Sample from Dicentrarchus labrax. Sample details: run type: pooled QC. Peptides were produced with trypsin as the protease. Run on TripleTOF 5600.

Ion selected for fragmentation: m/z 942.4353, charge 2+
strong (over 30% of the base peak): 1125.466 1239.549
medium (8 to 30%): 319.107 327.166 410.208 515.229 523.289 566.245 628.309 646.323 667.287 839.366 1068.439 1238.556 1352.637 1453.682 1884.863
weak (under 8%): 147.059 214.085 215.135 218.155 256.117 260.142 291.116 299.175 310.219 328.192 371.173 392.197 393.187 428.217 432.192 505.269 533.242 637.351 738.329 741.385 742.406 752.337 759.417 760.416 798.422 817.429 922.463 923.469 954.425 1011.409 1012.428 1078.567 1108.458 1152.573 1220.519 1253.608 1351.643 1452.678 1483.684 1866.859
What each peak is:
- a3, 291.116
- b3, 319.107
- y3, 392.197
- b4, 432.192
- b5-H2O, 515.229
- b5, 533.242
- y4, 566.245
- b6-H2O, 628.309
- b6, 646.323
- y5, 667.287
- y6, 738.329
- b7-H2O, 741.385
- b7, 759.417
- b8-H2O, 798.422
- y7, 839.366
- y9, 1011.409
- y10, 1068.439
- y11-NH3, 1108.458
- y11, 1125.466
- y12-H2O, 1220.519
- y12, 1238.556
- y13, 1351.643
- y14, 1452.678
Top hit: SGC(+71.04)ITIIGGGDTATC(+71.04)C(+71.04)AK
Reliability: 99%
Mods: propionamide on C3, propionamide on C15 and propionamide on C16
Elemental formula: C75H130N22O28S3
Monoisotopic mass: 1882.8587 Da
Precursor mass error: -1.4 ppm
Backbone bonds with an ion: 12 of 17
Taxon: Dicentrarchus labrax
Residues whose order the peaks leave open: S1-C3, G10-D11, C16-K18